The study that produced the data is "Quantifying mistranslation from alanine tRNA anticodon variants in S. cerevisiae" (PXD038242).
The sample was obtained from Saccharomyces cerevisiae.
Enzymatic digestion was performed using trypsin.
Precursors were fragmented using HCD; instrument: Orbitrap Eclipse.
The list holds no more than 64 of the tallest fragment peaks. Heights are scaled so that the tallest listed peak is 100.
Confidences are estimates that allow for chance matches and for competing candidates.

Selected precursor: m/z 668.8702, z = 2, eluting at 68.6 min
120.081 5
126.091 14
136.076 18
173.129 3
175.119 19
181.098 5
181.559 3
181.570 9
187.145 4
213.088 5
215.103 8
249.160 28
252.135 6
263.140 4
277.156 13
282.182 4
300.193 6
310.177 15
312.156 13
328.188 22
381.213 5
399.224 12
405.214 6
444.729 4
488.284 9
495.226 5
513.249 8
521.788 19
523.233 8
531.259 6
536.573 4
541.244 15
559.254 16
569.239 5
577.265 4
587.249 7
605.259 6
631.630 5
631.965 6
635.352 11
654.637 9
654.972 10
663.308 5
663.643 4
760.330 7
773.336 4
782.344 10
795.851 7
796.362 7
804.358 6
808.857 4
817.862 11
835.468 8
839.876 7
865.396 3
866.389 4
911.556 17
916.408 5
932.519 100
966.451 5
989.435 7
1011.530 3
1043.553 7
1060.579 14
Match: YLQPSLFAIER
Posterior probability: 99%
Chemical formula: C63H97N15O17 | Share of listed intensity explained: 41% | Bond coverage: 6 of 10 | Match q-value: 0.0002 | Protein's organism: Saccharomyces cerevisiae | Measured neutral mass: 1335.726 Da | Residues whose order the peaks leave open: Y1-L2, S5-L6, A8-E10
Annotated peaks: 932.52 [y8], 249.16 [a2], 175.12 [y1], 521.79 [y9-H2O²⁺], 136.08 [immonium Y], 1060.58 [y9], 277.16 [b2], 635.35 [y5], 488.28 [y4], 835.47 [y7], 1043.55 [y9-NH3], 405.21 [b3], 120.08 [immonium F]